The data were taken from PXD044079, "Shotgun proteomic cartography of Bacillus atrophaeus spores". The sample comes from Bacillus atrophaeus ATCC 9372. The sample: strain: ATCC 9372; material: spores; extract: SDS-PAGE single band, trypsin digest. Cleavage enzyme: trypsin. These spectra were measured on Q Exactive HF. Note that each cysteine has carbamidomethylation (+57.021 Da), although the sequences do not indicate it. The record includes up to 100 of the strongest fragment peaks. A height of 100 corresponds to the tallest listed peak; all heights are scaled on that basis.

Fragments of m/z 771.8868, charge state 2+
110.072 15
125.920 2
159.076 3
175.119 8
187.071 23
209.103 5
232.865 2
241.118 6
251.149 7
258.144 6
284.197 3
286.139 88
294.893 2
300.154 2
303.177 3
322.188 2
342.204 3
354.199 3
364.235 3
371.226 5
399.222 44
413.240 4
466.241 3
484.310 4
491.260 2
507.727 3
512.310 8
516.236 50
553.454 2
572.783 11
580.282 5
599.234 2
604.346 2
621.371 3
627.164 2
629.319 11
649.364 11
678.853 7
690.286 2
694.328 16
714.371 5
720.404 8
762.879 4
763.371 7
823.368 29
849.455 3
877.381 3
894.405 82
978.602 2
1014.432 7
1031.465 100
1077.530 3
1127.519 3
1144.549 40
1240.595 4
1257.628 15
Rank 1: DAVLLHAENNYQR (confidence 99%)
Formula: C66H103N21O22 | Calculated monoisotopic mass: 1541.7587 Da | Share of listed intensity explained: 94% | Cleavages seen: 12 of 12 | Organism: Bacillus atrophaeus | Order taken from the database: none
Matched peaks:
ion	m/z
y1	175.119
y2	303.177
y3	466.241
y4	580.282
y5	694.328
y6	823.368
y7	894.405
y8	1031.465
y8++	516.236
y9	1144.549
y9++	572.783
y10	1257.628
y10++	629.319
y11++	678.853
y12++	714.371
b2	187.071
b3	286.139
b4	399.222
b5	512.310
b6	649.364
b7	720.404
b10	1077.530
b11	1240.595
y7-NH3	877.381
y8-NH3	1014.432
y8-NH3++	507.727
y9-NH3	1127.519
a2	159.076
a3	258.144
a4	371.226
a5	484.310
a6	621.371
precursor-H2O++	762.879
precursor-NH3++	763.371
int HA	209.103
int LH	251.149
int AVL	284.197
int LHA	322.188
int LLH	364.235
immonium H	110.072